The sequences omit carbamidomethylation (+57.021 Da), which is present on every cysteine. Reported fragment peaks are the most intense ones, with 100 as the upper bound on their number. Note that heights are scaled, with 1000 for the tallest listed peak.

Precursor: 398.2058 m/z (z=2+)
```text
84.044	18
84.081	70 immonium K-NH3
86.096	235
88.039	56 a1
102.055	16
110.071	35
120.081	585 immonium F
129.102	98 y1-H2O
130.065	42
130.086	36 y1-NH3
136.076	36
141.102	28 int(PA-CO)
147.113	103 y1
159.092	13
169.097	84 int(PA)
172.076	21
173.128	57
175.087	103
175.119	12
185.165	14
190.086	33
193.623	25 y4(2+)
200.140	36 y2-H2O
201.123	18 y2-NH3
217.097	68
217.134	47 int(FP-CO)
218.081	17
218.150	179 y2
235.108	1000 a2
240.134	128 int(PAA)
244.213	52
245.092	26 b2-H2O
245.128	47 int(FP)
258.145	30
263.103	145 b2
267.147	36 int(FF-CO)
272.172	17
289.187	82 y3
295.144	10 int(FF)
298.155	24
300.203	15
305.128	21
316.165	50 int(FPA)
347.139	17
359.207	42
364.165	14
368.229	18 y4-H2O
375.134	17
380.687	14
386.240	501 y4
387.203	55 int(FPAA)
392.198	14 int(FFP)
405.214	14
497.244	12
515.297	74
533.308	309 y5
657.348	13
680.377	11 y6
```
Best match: DFFPAAK 99%
Mods: none; Calculated monoisotopic mass: 794.3963 Da; Precursor error: +1.0 ppm; Intensity explained: 78%; Cleavages seen: 6 of 6; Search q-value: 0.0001; Neutral mass: 794.397 Da; Stretches of unproven order: none

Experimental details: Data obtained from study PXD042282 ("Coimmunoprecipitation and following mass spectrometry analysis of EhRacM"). The sample is from Entamoeba histolytica HM-1:IMSS. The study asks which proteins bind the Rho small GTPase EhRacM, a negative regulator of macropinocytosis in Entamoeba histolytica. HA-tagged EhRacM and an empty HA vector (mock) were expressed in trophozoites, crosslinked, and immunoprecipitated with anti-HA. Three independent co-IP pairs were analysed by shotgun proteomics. Recorded for this sample: strain: HM-1:IMSS; material: trophozoites; genotype: HA-EhRacM overexpression; treatment: DSP crosslinking; medium: BIS medium; extract: anti-HA co-immunoprecipitation eluate. Digest: trypsin. Measurements were performed with Orbitrap Fusion Lumos as the instrument.